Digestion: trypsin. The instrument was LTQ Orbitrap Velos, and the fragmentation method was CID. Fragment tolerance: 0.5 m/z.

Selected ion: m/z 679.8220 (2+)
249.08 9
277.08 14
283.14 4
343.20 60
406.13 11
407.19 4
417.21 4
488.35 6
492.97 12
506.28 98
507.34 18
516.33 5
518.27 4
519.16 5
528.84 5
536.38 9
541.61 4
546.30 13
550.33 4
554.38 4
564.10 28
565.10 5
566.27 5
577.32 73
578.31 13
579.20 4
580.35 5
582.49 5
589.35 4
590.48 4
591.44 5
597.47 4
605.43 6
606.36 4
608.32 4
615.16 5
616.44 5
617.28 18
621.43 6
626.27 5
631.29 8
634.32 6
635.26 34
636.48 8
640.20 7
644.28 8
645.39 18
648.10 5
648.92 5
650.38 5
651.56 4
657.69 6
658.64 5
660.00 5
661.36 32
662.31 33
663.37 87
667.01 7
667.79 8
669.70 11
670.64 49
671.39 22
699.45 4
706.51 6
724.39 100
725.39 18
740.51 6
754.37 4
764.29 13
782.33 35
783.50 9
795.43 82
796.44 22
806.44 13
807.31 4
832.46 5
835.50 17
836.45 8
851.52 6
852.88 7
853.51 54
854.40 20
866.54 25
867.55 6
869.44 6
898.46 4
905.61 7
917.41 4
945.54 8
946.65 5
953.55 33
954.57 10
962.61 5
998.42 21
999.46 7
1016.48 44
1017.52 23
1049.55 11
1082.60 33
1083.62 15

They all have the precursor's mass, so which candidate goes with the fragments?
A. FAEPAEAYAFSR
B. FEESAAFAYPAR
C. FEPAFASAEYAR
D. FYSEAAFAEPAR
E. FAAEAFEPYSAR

(B)
Ion matches (b and y): 4 for A, 18 for B, 6 for C, 6 for D and 2 for E.

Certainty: 99%
Fragment matches:
724.39 → y6
506.28 → y4
795.43 → y7
577.32 → y5
343.20 → y3
853.51 → b8
670.64 → precursor-H2O++
1016.48 → b9
782.33 → b7
635.26 → b6
1082.60 → y10
953.55 → y9
564.10 → b5
866.54 → y8
1017.52 → b9 iso1
796.44 → y7 iso1
998.42 → b9-H2O
854.40 → b8 iso1
725.39 → y6 iso1
507.34 → y4 iso1
617.28 → b6-H2O
1083.62 → y10 iso1
277.08 → b2
764.29 → b7-H2O
546.30 → b5-H2O
578.31 → y5 iso1
406.13 → b3
954.57 → y9 iso1
249.08 → a2
783.50 → b7 iso1
999.46 → b9-H2O iso1
867.55 → y8 iso1
488.35 → y4-H2O
565.10 → b5 iso1
754.37 → a7
407.19 → b3 iso1